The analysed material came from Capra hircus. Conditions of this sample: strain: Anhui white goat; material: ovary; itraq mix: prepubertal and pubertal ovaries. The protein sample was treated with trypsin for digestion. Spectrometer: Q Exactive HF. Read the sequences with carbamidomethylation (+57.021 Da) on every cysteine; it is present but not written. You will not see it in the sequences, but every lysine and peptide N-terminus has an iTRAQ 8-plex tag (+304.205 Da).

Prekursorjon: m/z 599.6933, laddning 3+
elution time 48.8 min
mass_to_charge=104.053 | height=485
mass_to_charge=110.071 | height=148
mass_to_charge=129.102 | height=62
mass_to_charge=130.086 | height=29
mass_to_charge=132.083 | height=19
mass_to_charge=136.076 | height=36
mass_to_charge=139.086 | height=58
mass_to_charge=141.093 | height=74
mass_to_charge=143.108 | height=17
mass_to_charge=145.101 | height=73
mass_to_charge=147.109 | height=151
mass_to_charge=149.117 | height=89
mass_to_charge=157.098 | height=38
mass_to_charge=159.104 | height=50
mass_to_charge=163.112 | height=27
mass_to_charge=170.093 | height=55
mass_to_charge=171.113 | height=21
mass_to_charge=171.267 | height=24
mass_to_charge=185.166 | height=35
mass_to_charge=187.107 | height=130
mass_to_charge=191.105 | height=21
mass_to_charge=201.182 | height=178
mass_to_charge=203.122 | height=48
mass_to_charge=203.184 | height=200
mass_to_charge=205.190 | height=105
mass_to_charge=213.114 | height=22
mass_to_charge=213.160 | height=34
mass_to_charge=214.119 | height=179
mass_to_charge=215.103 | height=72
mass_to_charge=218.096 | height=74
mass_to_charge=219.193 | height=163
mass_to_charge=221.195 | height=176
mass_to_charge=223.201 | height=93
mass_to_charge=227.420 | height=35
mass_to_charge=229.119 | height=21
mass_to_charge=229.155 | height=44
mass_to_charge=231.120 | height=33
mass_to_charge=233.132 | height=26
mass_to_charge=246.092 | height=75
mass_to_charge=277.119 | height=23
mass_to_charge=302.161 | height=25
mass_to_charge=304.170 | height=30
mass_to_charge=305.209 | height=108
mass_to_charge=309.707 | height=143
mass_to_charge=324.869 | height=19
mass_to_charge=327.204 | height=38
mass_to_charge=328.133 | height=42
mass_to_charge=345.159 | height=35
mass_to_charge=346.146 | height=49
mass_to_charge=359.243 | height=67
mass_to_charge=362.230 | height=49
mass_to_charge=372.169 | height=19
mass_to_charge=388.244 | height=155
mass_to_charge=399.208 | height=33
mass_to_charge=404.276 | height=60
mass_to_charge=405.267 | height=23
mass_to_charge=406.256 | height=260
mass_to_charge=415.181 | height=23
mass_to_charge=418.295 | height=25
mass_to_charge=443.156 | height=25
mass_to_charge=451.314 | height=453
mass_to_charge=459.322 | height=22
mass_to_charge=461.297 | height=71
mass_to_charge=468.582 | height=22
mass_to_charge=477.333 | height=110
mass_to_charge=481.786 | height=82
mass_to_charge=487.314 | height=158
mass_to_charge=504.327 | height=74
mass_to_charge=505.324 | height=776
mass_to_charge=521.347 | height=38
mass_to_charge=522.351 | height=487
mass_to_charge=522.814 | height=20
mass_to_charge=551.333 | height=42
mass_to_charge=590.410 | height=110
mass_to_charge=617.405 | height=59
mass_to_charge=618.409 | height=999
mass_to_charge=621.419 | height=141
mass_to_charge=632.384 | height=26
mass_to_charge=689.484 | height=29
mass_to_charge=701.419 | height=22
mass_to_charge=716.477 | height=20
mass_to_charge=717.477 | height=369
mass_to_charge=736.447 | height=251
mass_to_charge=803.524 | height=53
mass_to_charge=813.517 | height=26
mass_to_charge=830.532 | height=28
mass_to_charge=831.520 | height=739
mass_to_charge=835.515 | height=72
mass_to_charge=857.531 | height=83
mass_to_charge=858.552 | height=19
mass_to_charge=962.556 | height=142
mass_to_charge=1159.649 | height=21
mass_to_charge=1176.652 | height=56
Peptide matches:
1. TVIVNMVDVAK (confidence 99%)
PTMs: only the fixed ones | Molecular formula: C66[13C]14H141N19[15N]2O22S | Monoisotopic mass: 1796.0691 Da | Intensity explained: 62% | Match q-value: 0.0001 | Measured neutral mass: 1796.058 Da | Order not shown by the fragments: none
Peak assignments:
104.053,imm(M)
171.113,int VA
187.107,int VD-CO
213.160,int VI
214.119,int VN
215.103,int VD
305.209,intact tag
345.159,int VNM
406.256,b1+
451.314,y1+
477.333,a2+
487.314,b2-H2O+
505.324,b2+
522.351,y2+
590.410,a3+
618.409,b3+
621.419,y3+
689.484,a4+
717.477,b4+
736.447,y4+
803.524,a5+
831.520,b5+
835.515,y5+
962.556,b6+
1176.652,b8+